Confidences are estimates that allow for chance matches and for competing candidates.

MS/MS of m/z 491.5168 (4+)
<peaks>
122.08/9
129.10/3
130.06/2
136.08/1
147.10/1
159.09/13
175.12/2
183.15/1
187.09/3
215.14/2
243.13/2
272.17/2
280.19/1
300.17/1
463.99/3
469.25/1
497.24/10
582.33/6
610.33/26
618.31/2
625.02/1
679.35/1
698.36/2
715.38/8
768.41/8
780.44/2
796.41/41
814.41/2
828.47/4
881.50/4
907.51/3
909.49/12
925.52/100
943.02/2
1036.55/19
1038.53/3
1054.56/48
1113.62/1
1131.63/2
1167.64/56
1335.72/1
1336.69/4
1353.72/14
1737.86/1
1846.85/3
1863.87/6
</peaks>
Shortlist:
  RPGGELWIEPIGTPRER (confidence 99%)
Backbone bonds with an ion: 8 of 16
Observed mass: 1962.038 Da
Residues whose order the peaks leave open: R1-E5, G12-E16
Labelled peaks: 159.09 is Imm-W, 175.12 is y1, 215.14 is internal EL-CO, 243.13 is internal EL, 272.17 is internal LW-CO, 300.17 is internal LW, 469.25 is a5, 497.24 is b5, 582.33 is a6, 610.33 is b6, 698.36 is y6-NH3, 715.38 is y6, 768.41 is a7, 796.41 is b7, 828.47 is y7, 881.50 is a8, 907.51 is y8-H2O, 909.49 is b8, 925.52 is y8, 1036.55 is y9-H2O, 1038.53 is b9, 1054.56 is y9, 1167.64 is y10, 1335.72 is y11-H2O, 1336.69 is y11-NH3, 1353.72 is y11

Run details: organism=Bos taurus. Cell lysis, BoLA-I depletion then BoLA-DR immunoaffinity capture (ILA-21), acid elution, RP-HPLC fractionation with odd/even pooling; nanoLC-MS/MS on PepMap C18, HCD top20 on Orbitrap Fusion Lumos or Q Exactive HF-X. Proteolytic digestion was not part of the sample preparation.